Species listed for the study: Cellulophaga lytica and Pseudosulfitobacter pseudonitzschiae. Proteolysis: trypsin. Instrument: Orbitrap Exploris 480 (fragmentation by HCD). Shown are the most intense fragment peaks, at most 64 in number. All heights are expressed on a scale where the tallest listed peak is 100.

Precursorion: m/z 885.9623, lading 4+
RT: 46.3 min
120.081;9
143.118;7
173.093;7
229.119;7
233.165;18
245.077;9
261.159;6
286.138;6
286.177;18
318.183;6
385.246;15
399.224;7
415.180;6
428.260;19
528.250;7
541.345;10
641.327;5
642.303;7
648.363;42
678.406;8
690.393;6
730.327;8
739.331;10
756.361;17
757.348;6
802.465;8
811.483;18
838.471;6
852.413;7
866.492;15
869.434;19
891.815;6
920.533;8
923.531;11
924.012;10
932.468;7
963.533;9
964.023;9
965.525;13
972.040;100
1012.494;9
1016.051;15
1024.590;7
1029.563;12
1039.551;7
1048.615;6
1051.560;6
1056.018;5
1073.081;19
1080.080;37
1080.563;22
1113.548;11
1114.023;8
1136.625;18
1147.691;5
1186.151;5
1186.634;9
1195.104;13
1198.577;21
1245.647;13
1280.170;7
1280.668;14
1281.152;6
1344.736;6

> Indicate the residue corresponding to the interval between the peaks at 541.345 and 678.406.
The spacing of 137.061 matches histidine (H), whose residue mass is 137.059.

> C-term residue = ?
R, that is, arginine.

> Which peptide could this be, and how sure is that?
IDIDNANILGLDESDPNGADDIIVKELHLPVGR 0.99

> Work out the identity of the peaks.
229.119 is b2; 245.077 is int(DE); 286.138 is int(GLD); 399.224 is int(LGLD); 428.260 is y4; 541.345 is y5; 642.303 is b6; 648.363 is y18³⁺; 678.406 is y6; 739.331 is b7-NH3; 756.361 is b7; 802.465 is y14²⁺; 852.413 is b8-NH3; 866.492 is y16²⁺; 869.434 is b8; 920.533 is y8; 923.531 is y17²⁺; 963.533 is y18-NH3²⁺; 972.040 is y18²⁺; 1029.563 is y19²⁺; 1039.551 is b10; 1048.615 is y9; 1073.081 is y20²⁺; 1147.691 is y10; 1195.104 is y22²⁺; 1280.170 is y24²⁺; 1280.668 is y24²⁺ isotope

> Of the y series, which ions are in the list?
y4, y5, y6, y8, y9, y10, y14, y16, y17, y18, y19, y20, y22 and y24.

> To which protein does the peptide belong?
Cytochrome c oxidase subunit 2 (Celly_1862, F0RCI8, Cellulophaga lytica), residues 195 to 227.

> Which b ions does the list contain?
b2, b6, b7, b8 and b10.

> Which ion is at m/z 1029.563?
m/z 1029.563 represents y19²⁺, namely the last 19 residues (DPNGADDIIVKELHLPVGR), charge 2+.